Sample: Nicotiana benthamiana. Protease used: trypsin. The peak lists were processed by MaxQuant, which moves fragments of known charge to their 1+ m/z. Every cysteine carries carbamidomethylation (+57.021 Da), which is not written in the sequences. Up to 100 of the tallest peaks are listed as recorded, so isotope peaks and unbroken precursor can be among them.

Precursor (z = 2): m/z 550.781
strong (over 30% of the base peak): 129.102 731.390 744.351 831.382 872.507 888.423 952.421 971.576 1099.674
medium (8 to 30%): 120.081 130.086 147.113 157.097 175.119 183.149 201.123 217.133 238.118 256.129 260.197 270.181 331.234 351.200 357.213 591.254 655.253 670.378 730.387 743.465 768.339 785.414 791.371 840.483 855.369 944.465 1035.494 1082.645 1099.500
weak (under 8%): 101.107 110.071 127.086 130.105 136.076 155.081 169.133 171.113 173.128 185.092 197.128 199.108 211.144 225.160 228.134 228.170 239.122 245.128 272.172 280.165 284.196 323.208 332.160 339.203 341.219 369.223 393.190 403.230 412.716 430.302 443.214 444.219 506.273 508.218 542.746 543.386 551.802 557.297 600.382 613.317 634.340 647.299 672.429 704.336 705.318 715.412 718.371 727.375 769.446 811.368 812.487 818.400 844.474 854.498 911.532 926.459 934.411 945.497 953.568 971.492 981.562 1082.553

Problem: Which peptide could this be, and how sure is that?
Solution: GVLSPEDIDR
Confidence in the match: 99%

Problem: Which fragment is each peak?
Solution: 129.10 is a_2; 130.11 is a_2 isotope; 157.10 is b_2; 175.12 is y_1; 270.18 is b_3; 339.20 is b_4-H2O; 357.21 is b_4; 403.23 is y_3; 647.30 is y_5; 744.35 is y_6; 831.38 is y_7; 944.47 is y_8

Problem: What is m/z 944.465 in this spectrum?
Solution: The peak at m/z 944.465 is the ion y_8, which here means the last 8 residues (LSPEDIDR), charge 1+.

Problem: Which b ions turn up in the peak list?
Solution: b2, b3 and b4.

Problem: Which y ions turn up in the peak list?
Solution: y1, y3, y5, y6, y7 and y8.

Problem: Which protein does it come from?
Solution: UBP1-associated protein 2C-like (LOC104242481, A0A1U7Y1K6, Nicotiana sylvestris), residues 32 to 41 (shared; other genes: 1).